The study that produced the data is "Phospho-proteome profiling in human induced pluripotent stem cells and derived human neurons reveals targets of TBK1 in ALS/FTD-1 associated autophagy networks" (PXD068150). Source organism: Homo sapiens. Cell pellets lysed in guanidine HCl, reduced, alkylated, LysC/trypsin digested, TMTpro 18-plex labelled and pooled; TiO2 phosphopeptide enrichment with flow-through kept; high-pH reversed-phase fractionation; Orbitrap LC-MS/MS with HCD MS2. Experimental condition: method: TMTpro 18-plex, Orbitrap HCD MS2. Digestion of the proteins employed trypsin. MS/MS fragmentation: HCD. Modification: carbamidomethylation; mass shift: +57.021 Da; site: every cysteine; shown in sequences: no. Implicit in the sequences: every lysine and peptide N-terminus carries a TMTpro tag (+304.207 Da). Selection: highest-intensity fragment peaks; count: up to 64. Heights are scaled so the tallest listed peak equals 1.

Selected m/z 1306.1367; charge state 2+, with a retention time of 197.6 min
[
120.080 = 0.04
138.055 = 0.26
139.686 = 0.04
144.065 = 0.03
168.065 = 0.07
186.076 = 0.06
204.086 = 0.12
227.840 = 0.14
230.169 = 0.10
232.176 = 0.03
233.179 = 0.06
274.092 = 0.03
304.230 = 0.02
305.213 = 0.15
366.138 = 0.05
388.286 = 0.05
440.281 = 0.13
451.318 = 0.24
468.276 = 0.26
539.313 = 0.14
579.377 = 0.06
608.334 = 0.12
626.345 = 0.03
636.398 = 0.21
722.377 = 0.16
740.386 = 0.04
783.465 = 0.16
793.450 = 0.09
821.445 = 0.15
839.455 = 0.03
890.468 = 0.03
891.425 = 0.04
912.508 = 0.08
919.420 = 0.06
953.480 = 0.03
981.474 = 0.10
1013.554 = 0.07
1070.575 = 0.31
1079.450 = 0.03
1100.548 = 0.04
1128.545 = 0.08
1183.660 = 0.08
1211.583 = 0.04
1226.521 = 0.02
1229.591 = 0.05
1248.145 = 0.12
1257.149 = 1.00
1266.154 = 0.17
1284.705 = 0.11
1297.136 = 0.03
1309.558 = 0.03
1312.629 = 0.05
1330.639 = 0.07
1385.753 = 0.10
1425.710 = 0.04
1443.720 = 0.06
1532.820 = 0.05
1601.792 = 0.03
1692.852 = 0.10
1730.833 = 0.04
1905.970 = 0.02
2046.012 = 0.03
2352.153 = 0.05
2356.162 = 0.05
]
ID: YAS(ph)NVCFTTLGTEFGQK (firm, 99%)
Modified residues: phosphorylation on S3; Chemical formula: C101[13C]14H178N23[15N]4O37PS; Monoisotopic mass: 2610.2686 Da; Bond coverage: 15 of 16; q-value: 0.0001; Organism: Homo sapiens
Explained peaks:
[
120.080 = 0.04 = imm. F
138.055 = 0.26 = ?
139.686 = 0.04 = ?
144.065 = 0.03 = ?
168.065 = 0.07 = ?
186.076 = 0.06 = ?
204.086 = 0.12 = ?
227.840 = 0.14 = ?
230.169 = 0.10 = ?
232.176 = 0.03 = ?
233.179 = 0.06 = ?
274.092 = 0.03 = ?
304.230 = 0.02 = ?
305.213 = 0.15 = cleaved tag
366.138 = 0.05 = ?
388.286 = 0.05 = ?
440.281 = 0.13 = a1
451.318 = 0.24 = y1
468.276 = 0.26 = b1
539.313 = 0.14 = b2
579.377 = 0.06 = y2
608.334 = 0.12 = b3-H3PO4
626.345 = 0.03 = ?
636.398 = 0.21 = y3
722.377 = 0.16 = b4-H3PO4
740.386 = 0.04 = ?
783.465 = 0.16 = y4
793.450 = 0.09 = ?
821.445 = 0.15 = b5-H3PO4
839.455 = 0.03 = ?
890.468 = 0.03 = ?
891.425 = 0.04 = a5
912.508 = 0.08 = y5
919.420 = 0.06 = b5
953.480 = 0.03 = y14(2+)
981.474 = 0.10 = b6-H3PO4
1013.554 = 0.07 = y6
1070.575 = 0.31 = y7
1079.450 = 0.03 = b6
1100.548 = 0.04 = ?
1128.545 = 0.08 = b7-H3PO4
1183.660 = 0.08 = y8
1211.583 = 0.04 = ?
1226.521 = 0.02 = b7
1229.591 = 0.05 = b8-H3PO4
1248.145 = 0.12 = ?
1257.149 = 1.00 = prec-H3PO4(2+)
1266.154 = 0.17 = ?
1284.705 = 0.11 = y9
1297.136 = 0.03 = prec-H2O(2+)
1309.558 = 0.03 = b8-H2O
1312.629 = 0.05 = ?
1330.639 = 0.07 = b9-H3PO4
1385.753 = 0.10 = y10
1425.710 = 0.04 = ?
1443.720 = 0.06 = b10-H3PO4
1532.820 = 0.05 = y11
1601.792 = 0.03 = b12-H3PO4
1692.852 = 0.10 = y12
1730.833 = 0.04 = b13-H3PO4
1905.970 = 0.02 = y14
2046.012 = 0.03 = y16-H3PO4
2352.153 = 0.05 = ?
2356.162 = 0.05 = ?
]